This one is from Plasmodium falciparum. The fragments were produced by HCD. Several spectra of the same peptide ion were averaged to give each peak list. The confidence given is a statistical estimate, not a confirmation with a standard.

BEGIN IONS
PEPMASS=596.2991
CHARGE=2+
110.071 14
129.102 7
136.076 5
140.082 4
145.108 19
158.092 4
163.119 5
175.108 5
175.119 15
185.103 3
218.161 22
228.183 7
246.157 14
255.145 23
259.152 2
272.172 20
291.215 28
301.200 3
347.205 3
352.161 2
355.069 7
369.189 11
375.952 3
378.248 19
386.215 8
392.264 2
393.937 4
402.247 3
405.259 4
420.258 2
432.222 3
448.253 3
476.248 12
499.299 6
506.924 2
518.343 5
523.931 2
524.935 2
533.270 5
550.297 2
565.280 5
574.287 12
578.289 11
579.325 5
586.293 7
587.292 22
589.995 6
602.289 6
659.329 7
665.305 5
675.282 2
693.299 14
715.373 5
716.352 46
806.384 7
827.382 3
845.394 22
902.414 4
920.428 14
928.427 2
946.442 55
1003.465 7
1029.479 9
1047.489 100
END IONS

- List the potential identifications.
    (itraq4)-TTEGC(cam)LNPR - 0.99

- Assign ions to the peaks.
  - y8, 946.442
- y6, 716.352
- y2-NH3, 255.145
- y7, 845.394
- precursor-H2O(2+), 587.292
- a1, 218.161
- y2, 272.172
- whole tag, 145.108
- y1, 175.119
- b7, 920.428
- b5, 693.299
- b1, 246.157
- b3, 476.248
- y3-NH3, 369.189
- y3, 386.215
- y5, 659.329
- b6, 806.384
- y4, 499.299
- a5, 665.305
- b4, 533.270
- y1-NH3, 158.092
- b7-H2O, 902.414
- a3, 448.253
- b2, 347.205
- y7-H2O, 827.382
- y8-H2O, 928.427
- b5-H2O, 675.282

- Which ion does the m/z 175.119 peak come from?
  m/z 175.119 is y1: the last residue (R), charge 1+.

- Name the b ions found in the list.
  b1, b2, b3, b4, b5, b6 and b7.